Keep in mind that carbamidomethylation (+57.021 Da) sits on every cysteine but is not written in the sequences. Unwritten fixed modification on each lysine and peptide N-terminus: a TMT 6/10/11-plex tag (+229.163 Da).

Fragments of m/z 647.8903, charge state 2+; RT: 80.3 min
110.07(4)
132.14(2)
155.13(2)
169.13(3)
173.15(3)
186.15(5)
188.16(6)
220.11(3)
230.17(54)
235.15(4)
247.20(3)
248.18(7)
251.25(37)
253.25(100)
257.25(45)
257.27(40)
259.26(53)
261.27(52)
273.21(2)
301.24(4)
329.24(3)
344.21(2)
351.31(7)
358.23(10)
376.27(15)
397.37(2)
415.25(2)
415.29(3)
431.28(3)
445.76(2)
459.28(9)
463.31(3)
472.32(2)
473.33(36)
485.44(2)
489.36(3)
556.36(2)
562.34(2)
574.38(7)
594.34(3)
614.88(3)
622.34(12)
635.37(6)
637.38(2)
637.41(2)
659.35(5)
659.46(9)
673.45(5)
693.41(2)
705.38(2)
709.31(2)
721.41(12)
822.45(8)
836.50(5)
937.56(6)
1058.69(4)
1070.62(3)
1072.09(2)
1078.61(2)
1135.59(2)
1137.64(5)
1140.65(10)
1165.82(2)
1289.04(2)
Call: QTYVTPK - 0.99
Theoretical neutral mass: 1293.7698 Da | Mass error: -2.9 ppm | Bond coverage: 6 of 6 | Species: Mytilus galloprovincialis | Neutral mass: 1293.766 Da
Peaks accounted for:
110.07(4) = n/a
132.14(2) = n/a
155.13(2) = n/a
169.13(3) = n/a
173.15(3) = n/a
186.15(5) = n/a
188.16(6) = n/a
220.11(3) = n/a
230.17(54) = cleaved tag
235.15(4) = n/a
247.20(3) = n/a
248.18(7) = n/a
251.25(37) = n/a
253.25(100) = n/a
257.25(45) = n/a
257.27(40) = n/a
259.26(53) = n/a
261.27(52) = n/a
273.21(2) = n/a
301.24(4) = n/a
329.24(3) = n/a
344.21(2) = n/a
351.31(7) = n/a
358.23(10) = b1
376.27(15) = y1
397.37(2) = n/a
415.25(2) = n/a
415.29(3) = n/a
431.28(3) = a2
445.76(2) = n/a
459.28(9) = b2
463.31(3) = n/a
472.32(2) = n/a
473.33(36) = y2
485.44(2) = n/a
489.36(3) = n/a
556.36(2) = y3-H2O
562.34(2) = n/a
574.38(7) = y3
594.34(3) = a3
614.88(3) = n/a
622.34(12) = b3
635.37(6) = n/a
637.38(2) = n/a
637.41(2) = n/a
659.35(5) = n/a
659.46(9) = n/a
673.45(5) = y4
693.41(2) = a4
705.38(2) = n/a
709.31(2) = n/a
721.41(12) = b4
822.45(8) = b5
836.50(5) = y5
937.56(6) = y6
1058.69(4) = n/a
1070.62(3) = n/a
1072.09(2) = n/a
1078.61(2) = n/a
1135.59(2) = n/a
1137.64(5) = n/a
1140.65(10) = n/a
1165.82(2) = n/a
1289.04(2) = n/a

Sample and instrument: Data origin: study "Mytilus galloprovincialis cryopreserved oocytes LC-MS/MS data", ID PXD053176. The biological source of the sample is Mytilus galloprovincialis. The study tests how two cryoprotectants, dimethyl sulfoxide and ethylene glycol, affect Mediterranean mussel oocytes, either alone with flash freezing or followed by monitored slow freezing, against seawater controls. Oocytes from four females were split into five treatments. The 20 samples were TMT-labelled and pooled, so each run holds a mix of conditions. Sample conditions: material: oocytes; multiplexed conditions: seawater control, DMSO 1.5 M, ethylene glycol 1.5 M, each cryoprotectant with flash freezing or monitored slow freezing; fraction: 5. Protein cleavage by trypsin. Data acquired on LTQ Orbitrap Elite.